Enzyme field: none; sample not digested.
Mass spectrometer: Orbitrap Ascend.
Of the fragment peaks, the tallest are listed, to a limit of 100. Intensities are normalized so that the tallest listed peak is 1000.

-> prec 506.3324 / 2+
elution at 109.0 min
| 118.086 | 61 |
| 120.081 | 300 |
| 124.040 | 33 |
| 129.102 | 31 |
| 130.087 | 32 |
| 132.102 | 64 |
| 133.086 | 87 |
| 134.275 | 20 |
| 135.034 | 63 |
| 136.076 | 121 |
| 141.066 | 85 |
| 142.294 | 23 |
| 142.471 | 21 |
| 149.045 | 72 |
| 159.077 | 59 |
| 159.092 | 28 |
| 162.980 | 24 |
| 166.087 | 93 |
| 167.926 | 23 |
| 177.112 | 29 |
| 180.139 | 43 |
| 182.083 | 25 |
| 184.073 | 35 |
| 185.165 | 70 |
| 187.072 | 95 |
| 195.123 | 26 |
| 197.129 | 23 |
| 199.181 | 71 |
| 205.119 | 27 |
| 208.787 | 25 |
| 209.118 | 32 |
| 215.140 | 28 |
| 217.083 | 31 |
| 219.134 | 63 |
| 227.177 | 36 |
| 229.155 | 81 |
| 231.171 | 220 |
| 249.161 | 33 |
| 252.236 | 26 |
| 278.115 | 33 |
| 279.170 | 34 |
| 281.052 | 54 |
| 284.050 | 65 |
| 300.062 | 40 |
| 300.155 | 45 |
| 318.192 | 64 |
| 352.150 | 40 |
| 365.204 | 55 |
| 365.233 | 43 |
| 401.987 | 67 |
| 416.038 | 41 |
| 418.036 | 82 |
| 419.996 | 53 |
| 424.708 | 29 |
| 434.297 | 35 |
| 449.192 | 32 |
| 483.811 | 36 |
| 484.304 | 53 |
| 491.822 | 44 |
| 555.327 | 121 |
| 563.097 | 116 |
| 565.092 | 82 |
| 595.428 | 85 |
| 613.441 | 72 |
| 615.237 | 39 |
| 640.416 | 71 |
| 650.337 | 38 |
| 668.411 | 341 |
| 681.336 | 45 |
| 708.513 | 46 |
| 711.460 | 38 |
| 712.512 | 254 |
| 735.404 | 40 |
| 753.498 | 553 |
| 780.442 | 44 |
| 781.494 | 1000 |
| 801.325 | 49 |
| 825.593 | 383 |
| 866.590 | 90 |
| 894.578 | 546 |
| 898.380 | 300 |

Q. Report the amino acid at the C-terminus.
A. Valine, written V.

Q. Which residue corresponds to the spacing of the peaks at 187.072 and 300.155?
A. Taking the difference yields 113.083, in agreement with leucine or isoleucine (L/I), residue mass 113.084.

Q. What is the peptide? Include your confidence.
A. {"GELVRLILV": "99%"}

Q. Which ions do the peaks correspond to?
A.
ion	m/z
y1	118.086
a2	159.077
b2	187.072
LI-28 internal	199.181
LI internal	227.177
y2	231.171
b3	300.155
b5	555.327
y5	613.441
a6	640.416
b6	668.411
y6	712.512
a7	753.498
b7	781.494
y7	825.593
a8	866.590
b8	894.578

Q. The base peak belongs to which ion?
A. The ion observed at m/z 781.494 is b7. It represents the first 7 residues (GELVRLI), charge 1+.

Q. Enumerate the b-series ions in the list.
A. b2, b3, b5, b6, b7 and b8.

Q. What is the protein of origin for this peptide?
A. Hexokinase-1 (HK1, P19367), residues 303 to 311 (shared; other genes: 1).

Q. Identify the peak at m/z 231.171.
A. The peak at m/z 231.171 is assigned to y2, which represents the last 2 residues (LV), charge 1+.